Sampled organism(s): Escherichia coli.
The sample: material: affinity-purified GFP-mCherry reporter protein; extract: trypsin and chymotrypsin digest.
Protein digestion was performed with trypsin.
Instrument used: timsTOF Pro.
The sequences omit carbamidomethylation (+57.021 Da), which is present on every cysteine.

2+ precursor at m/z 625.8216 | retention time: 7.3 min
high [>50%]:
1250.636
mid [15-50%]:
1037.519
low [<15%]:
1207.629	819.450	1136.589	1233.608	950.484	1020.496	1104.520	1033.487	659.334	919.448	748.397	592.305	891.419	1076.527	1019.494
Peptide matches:
- (carb)-AVSMARPYNAK: 0.85
Chemical formula: C53H87N17O16S
Monoisotopic mass: 1249.6237 Da
Mass error: +3.9 ppm
Explained intensity: 92%
Bond coverage: 9 of 10
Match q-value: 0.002
From protein: Universal stress protein A (uspA, P0AED2)
Species: Escherichia coli
Measured neutral mass: 1249.629 Da
Order taken from the database: P7-Y8
Peaks accounted for: y5 592.305 | b6 659.334 | y6 748.397 | y7 819.450 | b8 919.448 | y8 950.484 | y9-H2O 1019.494 | y9-NH3 1020.496 | b9 1033.487 | y9 1037.519 | a10 1076.527 | b10 1104.520 | y10 1136.589 | parent 1250.636